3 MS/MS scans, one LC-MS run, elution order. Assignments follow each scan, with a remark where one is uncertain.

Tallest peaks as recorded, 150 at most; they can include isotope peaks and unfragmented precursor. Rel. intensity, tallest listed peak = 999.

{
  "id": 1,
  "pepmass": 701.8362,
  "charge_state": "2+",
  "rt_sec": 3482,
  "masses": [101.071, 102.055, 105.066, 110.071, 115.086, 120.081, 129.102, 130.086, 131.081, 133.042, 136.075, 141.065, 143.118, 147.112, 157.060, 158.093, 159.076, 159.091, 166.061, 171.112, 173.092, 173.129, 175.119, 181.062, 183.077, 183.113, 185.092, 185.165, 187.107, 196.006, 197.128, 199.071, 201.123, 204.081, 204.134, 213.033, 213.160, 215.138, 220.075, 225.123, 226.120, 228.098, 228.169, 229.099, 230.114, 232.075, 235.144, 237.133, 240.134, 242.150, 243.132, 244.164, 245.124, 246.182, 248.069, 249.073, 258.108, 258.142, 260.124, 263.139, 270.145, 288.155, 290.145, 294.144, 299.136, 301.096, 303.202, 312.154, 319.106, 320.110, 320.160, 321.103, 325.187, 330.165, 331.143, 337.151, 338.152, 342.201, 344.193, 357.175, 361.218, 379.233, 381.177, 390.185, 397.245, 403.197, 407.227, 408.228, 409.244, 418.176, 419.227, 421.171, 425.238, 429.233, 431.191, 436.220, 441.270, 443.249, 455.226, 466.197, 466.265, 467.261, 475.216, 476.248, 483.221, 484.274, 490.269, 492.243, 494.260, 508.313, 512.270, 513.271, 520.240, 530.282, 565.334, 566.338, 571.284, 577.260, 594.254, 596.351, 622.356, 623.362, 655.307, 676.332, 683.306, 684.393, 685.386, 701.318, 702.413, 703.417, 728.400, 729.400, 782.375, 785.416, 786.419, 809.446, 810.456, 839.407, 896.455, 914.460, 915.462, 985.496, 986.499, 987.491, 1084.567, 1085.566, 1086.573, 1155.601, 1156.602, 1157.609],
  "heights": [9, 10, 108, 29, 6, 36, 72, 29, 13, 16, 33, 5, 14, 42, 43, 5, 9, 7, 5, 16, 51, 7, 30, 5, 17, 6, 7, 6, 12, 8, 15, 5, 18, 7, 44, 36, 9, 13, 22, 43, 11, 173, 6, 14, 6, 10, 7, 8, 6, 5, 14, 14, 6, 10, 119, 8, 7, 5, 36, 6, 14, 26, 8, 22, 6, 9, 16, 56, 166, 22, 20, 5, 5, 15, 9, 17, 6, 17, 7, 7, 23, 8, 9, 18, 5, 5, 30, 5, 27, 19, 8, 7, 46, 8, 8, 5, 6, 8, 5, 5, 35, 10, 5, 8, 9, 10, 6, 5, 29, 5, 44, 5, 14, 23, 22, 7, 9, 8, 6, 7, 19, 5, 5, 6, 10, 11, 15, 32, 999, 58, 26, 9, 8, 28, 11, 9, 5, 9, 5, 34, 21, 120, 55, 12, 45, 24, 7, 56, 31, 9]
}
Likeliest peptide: SC[+57.0215]AVAE[+57.0215]YGVYVK
Est. probability: 0.55
Annotation: b3+ 319.106, y8+ 985.496, b2+ 248.069, y1-H2O+ 129.102, y10+ 1155.601, y8+ iso1 986.499, y9+ 1084.567, y1+ 147.112, y7+ 914.460, immonium Y 136.075, y10+ iso1 1156.602, y1-NH3+ 130.086, y3+ 409.244, y6+ 728.400, y9+ iso1 1085.566, b3+ iso1 320.110, y5+ 565.334, a2+ 220.075, y7+ iso1 915.462, int(YGV) 320.160, b4+ 418.176, immonium C(cam) 133.042, int(VAE[+57.0215]Y) 520.240, y2+ 246.182, int(C[+57.0215]AV) 331.143, y6+ iso1 729.400, b3-H2O+ 301.096, y10+ iso2 1157.609, int(YGVY) 483.221, b2+ iso1 249.073, int(GVYV) 419.227, int(AE[+57.0215]Y) 421.171, y5+ iso1 566.338, int(VAE[+57.0215]) 357.175, y9+ iso2 1086.573, y2-H2O+ 228.169, int(AVA) 242.150, y4+ 508.313, y7-H2O+ 896.455

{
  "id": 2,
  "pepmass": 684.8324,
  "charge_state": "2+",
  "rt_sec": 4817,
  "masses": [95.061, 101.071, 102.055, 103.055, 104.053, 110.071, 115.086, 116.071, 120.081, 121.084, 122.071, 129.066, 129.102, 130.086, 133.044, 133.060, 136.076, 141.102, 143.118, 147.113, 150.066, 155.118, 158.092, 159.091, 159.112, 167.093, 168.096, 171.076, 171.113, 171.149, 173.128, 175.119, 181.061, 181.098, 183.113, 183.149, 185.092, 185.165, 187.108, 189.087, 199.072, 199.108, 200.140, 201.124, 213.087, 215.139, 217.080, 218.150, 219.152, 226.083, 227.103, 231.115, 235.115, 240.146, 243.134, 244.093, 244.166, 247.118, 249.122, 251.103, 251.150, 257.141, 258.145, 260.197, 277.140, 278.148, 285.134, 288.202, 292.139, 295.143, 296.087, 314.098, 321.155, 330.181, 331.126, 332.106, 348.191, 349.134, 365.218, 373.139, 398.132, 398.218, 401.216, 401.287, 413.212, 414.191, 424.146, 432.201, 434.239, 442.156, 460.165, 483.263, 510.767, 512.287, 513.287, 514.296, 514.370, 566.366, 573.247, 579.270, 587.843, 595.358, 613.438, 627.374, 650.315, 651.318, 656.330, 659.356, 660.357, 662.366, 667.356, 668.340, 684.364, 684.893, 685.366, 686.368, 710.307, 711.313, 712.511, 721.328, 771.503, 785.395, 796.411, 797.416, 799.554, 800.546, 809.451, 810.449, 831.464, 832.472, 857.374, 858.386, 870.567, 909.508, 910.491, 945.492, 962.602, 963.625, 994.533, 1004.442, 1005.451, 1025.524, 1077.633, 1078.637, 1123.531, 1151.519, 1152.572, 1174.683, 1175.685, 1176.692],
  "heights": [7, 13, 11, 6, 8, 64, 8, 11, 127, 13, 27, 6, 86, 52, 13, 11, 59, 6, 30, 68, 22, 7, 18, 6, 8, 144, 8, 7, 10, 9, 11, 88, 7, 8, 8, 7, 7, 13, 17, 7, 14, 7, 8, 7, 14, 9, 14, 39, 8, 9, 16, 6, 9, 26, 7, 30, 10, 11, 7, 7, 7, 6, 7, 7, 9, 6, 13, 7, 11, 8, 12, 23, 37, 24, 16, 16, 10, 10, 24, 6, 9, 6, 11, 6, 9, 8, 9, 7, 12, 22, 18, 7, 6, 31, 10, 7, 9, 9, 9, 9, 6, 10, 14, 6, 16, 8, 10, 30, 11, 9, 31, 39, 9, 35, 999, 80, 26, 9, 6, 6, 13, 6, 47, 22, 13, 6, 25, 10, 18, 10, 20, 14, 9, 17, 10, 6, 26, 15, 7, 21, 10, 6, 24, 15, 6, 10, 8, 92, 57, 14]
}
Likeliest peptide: TS[+27.9949]DQIHFFFAK
Est. probability: 0.55
Could also be: T[+27.9949]SDQIHFFFAK, 0.20; [+27.9949]-TSDQIHFFFAK, 0.15
Annotation, taking the likeliest candidate: immonium F 120.081, y1-H2O+ 129.102, y1+ 147.113, immonium H 110.071, y1-NH3+ 130.086, y6+ 796.411, y2+ 218.150, y4+ 512.287, y5+ 659.356, b6+ 710.307, y3+ 365.218, y5++ 330.181, b3-H2O+ 314.098, b4-H2O+ 442.156, y6+ iso1 797.416, b8+ 1004.442, b7+ 857.374, b4+ 460.165, y7+ 909.508, b3+ 332.106, b2-H2O+ 199.072, b2+ 217.080, immonium F iso1 121.084, immonium Q 101.071, y5+ iso1 660.357, y4+ iso1 513.287, b9+ 1151.519, y3-NH3+ 348.191, b8+ iso1 1005.451, b6+ iso1 711.313, b5+ 573.247, int(HFFF) 579.270, y2+ iso1 219.152, y2-H2O+ 200.140, y9+ 1152.572, y2-NH3+ 201.124, int(HFF) 432.201, a2+ 189.087, int(IHF) 398.218, y8-NH3++ 510.767

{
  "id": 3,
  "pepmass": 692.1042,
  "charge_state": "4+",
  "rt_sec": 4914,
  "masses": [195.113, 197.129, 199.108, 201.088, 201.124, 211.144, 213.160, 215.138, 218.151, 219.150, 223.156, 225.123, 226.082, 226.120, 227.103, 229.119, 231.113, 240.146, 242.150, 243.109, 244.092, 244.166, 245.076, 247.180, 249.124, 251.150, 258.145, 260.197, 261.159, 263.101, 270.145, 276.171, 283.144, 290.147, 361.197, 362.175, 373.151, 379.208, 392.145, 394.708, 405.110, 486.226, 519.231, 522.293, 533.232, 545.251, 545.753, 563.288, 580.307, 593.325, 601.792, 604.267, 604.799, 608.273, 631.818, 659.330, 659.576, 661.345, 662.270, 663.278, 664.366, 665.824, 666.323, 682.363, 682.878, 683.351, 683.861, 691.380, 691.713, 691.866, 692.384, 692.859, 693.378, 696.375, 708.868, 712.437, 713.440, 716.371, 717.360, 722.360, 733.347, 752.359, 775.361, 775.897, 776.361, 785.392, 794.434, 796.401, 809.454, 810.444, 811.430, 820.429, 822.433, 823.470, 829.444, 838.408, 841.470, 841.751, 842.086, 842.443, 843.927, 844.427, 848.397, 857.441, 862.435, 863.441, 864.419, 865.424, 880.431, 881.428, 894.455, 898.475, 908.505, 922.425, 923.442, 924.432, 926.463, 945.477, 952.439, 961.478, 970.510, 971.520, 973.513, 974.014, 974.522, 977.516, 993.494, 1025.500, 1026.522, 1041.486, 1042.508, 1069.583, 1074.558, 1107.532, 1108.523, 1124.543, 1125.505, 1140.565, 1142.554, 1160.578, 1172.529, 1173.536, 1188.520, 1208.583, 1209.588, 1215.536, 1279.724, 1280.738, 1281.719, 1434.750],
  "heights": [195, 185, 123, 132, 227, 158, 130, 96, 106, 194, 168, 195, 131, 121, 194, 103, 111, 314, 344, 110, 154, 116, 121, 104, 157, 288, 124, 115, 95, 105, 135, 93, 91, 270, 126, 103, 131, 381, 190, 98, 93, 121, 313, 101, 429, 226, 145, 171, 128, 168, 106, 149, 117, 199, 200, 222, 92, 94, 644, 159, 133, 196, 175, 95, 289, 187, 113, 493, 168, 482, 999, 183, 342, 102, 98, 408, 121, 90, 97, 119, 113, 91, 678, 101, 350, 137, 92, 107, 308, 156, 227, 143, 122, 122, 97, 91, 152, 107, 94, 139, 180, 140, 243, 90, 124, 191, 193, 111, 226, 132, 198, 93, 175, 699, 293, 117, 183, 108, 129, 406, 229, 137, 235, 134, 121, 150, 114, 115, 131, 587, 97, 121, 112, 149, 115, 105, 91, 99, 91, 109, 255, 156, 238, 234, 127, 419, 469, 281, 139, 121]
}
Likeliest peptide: LQHLENELTHDIITK[+58.0055]FLENEDR
Est. probability: 0.40
Annotation: y7+ 922.425, y6+ 775.361, y5+ 662.270, y4+ 533.232, b3+ 379.208, y6+ iso1 776.361, b2+ 242.150, y2+ 290.147, y20++++ 631.818, b11++ 665.824, b2-NH3+ 225.123, b7+ 864.419, b11++ iso1 666.323, y13+++ 563.288, y5+ iso1 663.278, b8+ 977.516, b14-H2O++ 820.429, b3-H2O+ 361.197, b12++ 722.360, b7+ iso1 865.424, y19+++ 796.401, y12++ 775.897, b6-H2O+ 717.360, b14++ 829.444

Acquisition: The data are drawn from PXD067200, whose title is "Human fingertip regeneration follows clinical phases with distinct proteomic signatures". Organism of origin: Homo sapiens. Sample conditions: material: wound fluid; clinical group: fingertip amputation wound; treatment: silicone finger cap. Enzyme used for proteolysis: trypsin. Instrument = Q Exactive HF.